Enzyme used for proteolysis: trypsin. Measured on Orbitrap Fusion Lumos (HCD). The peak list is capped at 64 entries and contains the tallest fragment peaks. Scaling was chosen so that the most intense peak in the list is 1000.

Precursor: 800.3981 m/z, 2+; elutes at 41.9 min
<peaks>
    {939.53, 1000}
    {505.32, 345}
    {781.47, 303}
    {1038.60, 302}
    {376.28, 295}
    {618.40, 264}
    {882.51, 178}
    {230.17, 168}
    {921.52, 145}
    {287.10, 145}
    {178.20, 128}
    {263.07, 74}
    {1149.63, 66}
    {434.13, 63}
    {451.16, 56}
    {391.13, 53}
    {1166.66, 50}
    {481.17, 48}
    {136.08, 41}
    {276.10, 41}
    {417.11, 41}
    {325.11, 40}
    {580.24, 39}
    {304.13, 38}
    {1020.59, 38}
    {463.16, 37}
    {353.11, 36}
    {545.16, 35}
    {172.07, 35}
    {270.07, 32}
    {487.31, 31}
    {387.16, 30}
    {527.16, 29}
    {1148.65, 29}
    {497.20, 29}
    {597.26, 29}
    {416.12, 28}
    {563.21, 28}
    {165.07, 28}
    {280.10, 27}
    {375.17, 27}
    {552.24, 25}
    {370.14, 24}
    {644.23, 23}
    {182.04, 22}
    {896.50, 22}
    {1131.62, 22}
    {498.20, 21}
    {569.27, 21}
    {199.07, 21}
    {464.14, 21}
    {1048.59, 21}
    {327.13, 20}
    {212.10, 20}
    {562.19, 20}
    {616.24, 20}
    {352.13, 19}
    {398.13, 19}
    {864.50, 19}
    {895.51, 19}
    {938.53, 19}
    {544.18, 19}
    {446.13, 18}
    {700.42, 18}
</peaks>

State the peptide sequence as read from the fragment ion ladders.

Converting the precursor at m/z 800.3981 (2+) to neutral mass gives 1598.782 Da.

Series: y; read from: C-terminus; start: water plus a proton (19.018):
y1 376.28: +357.26 = K(+229.16)
y2 505.32: +129.04 = E
y3 618.40: +113.08 = L/I
y4 781.47: +163.07 = Y
y5 882.51: +101.04 = T
y6 939.53: +57.02 = G
y7 1038.60: +99.07 = V
y8 1166.66: +128.06 = Q
From the end of the y ladder to the whole peptide (MH+): 433.13 = a gap of unknown composition

b series (read from the N-terminus; start 1.007, a proton):
b2 172.07: +171.06 = a gap, perhaps G + N
b3 287.10: +115.03 = D
b4 434.13: +147.03 = M(+15.99)
b5 562.19: +128.06 = Q

What the steps support is <171.06>DM[+15.9949]QVGTYLEK[+229.1629]; they leave the rest open. Mass does not tell L from I, so L stands for either.

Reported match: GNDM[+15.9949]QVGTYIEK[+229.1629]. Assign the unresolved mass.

171.06: GN, 171.064 by calculation
Peptide mass: 1598.781 Da (calculated).

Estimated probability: 99%
Labelled peaks: imm(Y) 136.08 | b2+ 172.07 | intact tag 230.17 | internal DM[+15.9949] 263.07 | b3-NH3+ 270.07 | internal M[+15.9949]Q 276.10 | b3+ 287.10 | b4-CH4SO+ 370.14 | internal M[+15.9949]QV 375.17 | y1+ 376.28 | internal DM[+15.9949]Q 391.13 | b4-H2O+ 416.12 | b4-NH3+ 417.11 | b4+ 434.13 | y2-H2O+ 487.31 | b5-CH4SO+ 498.20 | y2+ 505.32 | b5-H2O+ 544.18 | b5-NH3+ 545.16 | b5+ 562.19 | b6-CH4SO+ 597.26 | y3+ 618.40 | b6-NH3+ 644.23 | y4+ 781.47 | y5-H2O+ 864.50 | y5+ 882.51 | y6-H2O+ 921.52 | y6+ 939.53 | y7-H2O+ 1020.59 | y7+ 1038.60 | y8-H2O+ 1148.65 | y8-NH3+ 1149.63 | y8+ 1166.66